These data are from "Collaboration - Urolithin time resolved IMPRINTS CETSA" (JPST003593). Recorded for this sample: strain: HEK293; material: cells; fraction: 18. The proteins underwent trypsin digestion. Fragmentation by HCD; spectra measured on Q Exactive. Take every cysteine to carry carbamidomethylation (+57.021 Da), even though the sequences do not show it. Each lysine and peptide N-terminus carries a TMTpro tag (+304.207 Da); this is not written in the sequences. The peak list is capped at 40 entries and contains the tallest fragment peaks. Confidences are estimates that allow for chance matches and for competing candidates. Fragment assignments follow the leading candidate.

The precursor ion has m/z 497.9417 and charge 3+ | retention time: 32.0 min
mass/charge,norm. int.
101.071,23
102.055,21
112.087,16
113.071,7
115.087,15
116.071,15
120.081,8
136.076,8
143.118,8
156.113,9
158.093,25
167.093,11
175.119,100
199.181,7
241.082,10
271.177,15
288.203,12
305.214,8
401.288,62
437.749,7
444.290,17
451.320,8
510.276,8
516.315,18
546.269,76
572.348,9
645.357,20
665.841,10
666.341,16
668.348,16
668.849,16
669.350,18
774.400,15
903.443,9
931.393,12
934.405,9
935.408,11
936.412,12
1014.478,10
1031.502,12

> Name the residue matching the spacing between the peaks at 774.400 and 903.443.
The spacing comes out at 129.043. That corresponds to glutamate (E), residue mass 129.043.

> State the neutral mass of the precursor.
The calculation (m/z − 1.00728) × 3 returns 1490.803 Da.

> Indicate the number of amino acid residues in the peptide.
9 residues in total.

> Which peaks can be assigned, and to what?
175.119 y1 +R; 288.203 y2 +L; 401.288 y3 +L; 516.315 y4 +D; 645.357 y5 +E; 774.400 y6 +E; 903.443 y7 +E; 1031.502 y8 +Q; 546.269 b6++; 158.093 y1-NH3; 271.177 y2-NH3; 1014.478 y8-NH3; 572.348 b2-NH3; 101.071 immonium Q; 102.055 immonium E; 112.087 immonium R-NH3; 305.214 intact tag

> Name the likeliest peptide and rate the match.
1. RQEEEDLLR	99%